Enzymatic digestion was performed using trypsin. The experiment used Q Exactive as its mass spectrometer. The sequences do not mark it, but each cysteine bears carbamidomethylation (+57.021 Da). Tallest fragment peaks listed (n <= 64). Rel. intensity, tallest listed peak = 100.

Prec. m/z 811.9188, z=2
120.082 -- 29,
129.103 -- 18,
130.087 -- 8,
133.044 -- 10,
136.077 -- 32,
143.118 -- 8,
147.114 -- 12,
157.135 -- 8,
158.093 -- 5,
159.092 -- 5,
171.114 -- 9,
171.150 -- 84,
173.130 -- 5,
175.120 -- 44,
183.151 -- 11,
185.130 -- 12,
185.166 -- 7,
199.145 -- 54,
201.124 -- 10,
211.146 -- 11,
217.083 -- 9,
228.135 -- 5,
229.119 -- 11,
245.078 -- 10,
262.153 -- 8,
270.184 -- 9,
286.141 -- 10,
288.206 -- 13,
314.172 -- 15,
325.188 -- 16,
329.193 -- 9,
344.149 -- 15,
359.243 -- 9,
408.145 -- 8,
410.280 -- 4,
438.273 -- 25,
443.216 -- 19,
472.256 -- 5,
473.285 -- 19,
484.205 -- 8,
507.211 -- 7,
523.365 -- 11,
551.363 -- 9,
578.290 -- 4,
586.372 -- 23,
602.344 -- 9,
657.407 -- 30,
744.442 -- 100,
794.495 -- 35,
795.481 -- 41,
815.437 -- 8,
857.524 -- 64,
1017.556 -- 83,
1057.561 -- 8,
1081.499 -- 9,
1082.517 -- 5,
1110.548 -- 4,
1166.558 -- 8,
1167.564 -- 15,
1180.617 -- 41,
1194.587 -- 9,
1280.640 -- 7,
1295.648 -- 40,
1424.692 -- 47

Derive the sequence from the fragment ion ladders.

The precursor m/z of 811.9188 at charge 2+ translates to a neutral mass of 1621.823 Da.

y ions, from the C-terminus, starting at water plus a proton (19.018):
y1 175.120: +156.102 = R
y2 288.206: +113.086 = L/I
y3 359.243: +71.037 = A
y4 473.285: +114.042 = N
y5 586.372: +113.087 = L/I
y6 657.407: +71.035 = A
y7 744.442: +87.035 = S
y8 857.524: +113.082 = L/I
y9 1017.556: +160.032 = C(+57.02)
y10 1180.617: +163.061 = Y
y11 1295.648: +115.031 = D
y12 1424.692: +129.044 = E
What remains between the final y ion and the whole peptide (MH+)? 198.14 = a mass that would fit V + V

In the b series, reading runs from the N-terminus and begins at a proton (1.007):
b2 199.145: +198.138 = a mass that would fit V + V
b4 443.216: +244.071 = maybe D + E, or M(+15.99) + P; order not shown

What the steps support is [198.138 Da]EDYCLSALNALR; they leave the rest open. L stands for leucine or isoleucine, which have the same mass.

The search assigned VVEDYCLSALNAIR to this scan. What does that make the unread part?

VV accounts for the 198.138 gap (calc. 198.137).
The peptide's calculated mass is 1621.813 Da.

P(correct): 99%
Assigned peaks: imm. C(cam) 133.044 | imm. Y 136.077 | int. AL-CO 157.135 | y1-NH3 158.093 | a2 171.150 | int. LS-CO 173.130 | y1 175.120 | int. AL 185.130 | b2 199.145 | int. LS 201.124 | int. ED-CO 217.083 | int. LN 228.135 | int. VE 229.119 | int. ED 245.078 | y2 288.206 | int. VED 344.149 | y3 359.243 | int. EDY 408.145 | b4 443.216 | y4 473.285 | int. VEDY 507.211 | y5 586.372 | y6 657.407 | y7 744.442 | y8 857.524 | y9 1017.556 | y10 1180.617 | y11 1295.648 | y12 1424.692